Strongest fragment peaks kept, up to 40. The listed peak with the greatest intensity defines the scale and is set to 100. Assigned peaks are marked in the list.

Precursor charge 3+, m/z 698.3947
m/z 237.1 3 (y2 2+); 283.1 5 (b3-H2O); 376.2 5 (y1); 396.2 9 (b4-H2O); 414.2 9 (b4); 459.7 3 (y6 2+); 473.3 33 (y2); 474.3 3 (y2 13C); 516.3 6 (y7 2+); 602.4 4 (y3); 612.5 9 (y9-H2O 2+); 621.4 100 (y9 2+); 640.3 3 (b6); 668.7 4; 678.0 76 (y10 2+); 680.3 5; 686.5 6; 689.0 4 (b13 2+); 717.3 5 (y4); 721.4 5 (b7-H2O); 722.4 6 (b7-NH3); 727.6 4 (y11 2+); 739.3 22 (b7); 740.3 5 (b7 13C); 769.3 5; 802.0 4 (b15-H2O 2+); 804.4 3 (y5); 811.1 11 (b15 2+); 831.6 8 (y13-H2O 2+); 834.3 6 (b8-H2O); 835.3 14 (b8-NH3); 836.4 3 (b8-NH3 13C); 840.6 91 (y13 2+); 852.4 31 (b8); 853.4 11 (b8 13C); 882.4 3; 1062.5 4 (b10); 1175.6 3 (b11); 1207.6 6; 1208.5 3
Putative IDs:
* VNSLPEVLPILNSDEPK[TMT6plex] - 99%
Mods: a TMT 6/10/11-plex tag on K17
Molecular formula: C91[13C]4H158N21[15N]O30
Theoretical neutral mass: 2092.1619 Da
Precursor mass error: +0.2 ppm
Bonds covered: 11 of 16
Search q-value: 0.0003
Protein: Integrin alpha-6 (ITGA6, P23229)
Protein positions: 636-652
Observed mass: 2092.162 Da
Order taken from the database: V1-L4, P5-E6, P9-I10

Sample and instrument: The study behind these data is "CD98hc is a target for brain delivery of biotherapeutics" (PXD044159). The material is from Homo sapiens. Digestion protease: trypsin. The fragmentation method was CID, and the measurements were made on Orbitrap Fusion. Fragment tolerance: 0.5 m/z.